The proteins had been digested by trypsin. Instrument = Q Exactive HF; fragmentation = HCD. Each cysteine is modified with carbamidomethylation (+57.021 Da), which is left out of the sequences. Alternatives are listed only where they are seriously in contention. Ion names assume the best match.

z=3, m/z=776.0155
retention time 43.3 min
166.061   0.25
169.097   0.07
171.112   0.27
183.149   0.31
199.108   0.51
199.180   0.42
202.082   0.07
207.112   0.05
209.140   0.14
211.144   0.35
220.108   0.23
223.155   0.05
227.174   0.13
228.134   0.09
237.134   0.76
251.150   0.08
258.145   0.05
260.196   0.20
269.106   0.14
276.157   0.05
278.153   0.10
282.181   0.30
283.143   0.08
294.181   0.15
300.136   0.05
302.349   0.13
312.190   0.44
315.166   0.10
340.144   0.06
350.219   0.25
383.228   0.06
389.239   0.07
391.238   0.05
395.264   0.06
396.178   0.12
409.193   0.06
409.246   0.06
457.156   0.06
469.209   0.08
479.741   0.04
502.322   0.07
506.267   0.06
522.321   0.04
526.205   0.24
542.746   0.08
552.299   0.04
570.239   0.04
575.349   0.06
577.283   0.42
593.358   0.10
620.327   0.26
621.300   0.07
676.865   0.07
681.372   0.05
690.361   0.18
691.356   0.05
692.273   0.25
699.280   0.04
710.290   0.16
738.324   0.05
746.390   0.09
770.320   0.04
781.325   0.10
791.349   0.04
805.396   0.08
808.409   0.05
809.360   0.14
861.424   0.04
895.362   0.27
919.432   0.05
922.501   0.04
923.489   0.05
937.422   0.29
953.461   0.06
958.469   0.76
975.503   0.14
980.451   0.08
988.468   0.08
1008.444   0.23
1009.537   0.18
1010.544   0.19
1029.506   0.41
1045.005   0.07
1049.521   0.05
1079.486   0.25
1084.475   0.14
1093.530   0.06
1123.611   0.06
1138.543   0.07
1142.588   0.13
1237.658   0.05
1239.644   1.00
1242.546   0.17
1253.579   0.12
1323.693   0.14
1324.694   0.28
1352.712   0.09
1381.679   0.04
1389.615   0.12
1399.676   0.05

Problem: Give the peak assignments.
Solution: y2 +LK = 260.196, y3 +M = 391.238, y4 +D = 506.267, y6 +CD = 781.325, y7 +N = 895.362, y8 +L = 1008.444, y9 +A = 1079.486, y10 +Y = 1242.546, y11 +F = 1389.615, b2 +MH = 269.106, b3 +A = 340.144, b5 +AD = 526.205, b7 +PS = 710.290, b8 +V = 809.360, b9 +Q = 937.422, b9++ = 469.209, b10 +F = 1084.475, b10++ = 542.746, b7-H2O = 692.273, b8-H2O = 791.349, b8-H2O++ = 396.178, internal SVQ = 315.166

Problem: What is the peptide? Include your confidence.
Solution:
1. MHAADPSVQFYALNCDDMLK (99%)
Probably mixed in: TPLPLAPDEDLELK (2+, m/z 775.92): b2 = 199.108, b3 = 312.190, y3 = 389.239, b4 = 409.246, y4 = 502.322, y6 = 746.390, y7 = 861.424, y8 = 958.469, y9 = 1029.506, y10 = 1142.588, y11 = 1239.644